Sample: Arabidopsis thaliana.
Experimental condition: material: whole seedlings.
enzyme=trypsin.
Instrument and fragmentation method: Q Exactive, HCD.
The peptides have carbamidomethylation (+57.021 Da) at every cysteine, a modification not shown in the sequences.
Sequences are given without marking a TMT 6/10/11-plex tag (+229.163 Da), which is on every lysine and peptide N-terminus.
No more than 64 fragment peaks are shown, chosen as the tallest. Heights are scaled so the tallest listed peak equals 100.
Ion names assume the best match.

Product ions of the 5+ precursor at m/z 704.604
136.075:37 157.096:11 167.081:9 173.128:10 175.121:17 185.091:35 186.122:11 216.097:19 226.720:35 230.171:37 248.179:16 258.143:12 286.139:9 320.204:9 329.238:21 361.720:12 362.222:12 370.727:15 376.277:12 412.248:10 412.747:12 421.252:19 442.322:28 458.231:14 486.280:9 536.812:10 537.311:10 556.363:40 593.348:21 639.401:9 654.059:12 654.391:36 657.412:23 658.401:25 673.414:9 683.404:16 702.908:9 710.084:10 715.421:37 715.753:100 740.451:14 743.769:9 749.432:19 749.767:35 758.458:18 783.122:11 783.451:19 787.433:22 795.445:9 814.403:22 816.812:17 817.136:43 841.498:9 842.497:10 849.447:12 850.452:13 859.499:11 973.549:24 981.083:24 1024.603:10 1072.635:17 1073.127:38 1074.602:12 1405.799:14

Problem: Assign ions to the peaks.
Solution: 175.121 = y1; 849.447 = y7; 702.908 = y10++; 654.059 = y13+++; 715.421 = y15+++; 329.238 = b1; 442.322 = b2; 556.363 = b3; 657.412 = b4; 758.458 = b5; 859.499 = b6; 973.549 = b7; 1072.635 = b8; 639.401 = b4-H2O; 740.451 = b5-H2O; 841.498 = b6-H2O; 286.139 = internal TPS; 230.171 = intact tag; 850.452 = y7 13C

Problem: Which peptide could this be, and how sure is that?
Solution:
1. VLNTTTNVTTTPSPTKPTKPETFISR: secure

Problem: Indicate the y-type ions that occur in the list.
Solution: y1, y7, y10, y13 and y15.

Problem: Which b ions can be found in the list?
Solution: b1, b2, b3, b4, b5, b6, b7 and b8.

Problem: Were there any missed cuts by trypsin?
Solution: None were missed.